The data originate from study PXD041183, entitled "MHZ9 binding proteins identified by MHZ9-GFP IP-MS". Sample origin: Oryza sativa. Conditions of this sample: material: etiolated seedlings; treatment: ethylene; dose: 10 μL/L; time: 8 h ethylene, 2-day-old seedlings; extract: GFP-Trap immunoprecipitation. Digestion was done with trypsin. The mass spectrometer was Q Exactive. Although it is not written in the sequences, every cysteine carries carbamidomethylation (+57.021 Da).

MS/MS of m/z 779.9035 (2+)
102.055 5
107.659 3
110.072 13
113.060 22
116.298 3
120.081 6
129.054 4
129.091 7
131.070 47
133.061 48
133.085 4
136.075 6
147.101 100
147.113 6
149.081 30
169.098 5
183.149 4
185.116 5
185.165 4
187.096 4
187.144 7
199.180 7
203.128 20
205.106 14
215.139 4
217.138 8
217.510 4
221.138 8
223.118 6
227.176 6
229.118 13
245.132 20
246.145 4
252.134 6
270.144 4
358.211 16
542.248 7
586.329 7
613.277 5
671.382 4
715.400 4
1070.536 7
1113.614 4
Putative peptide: no confident match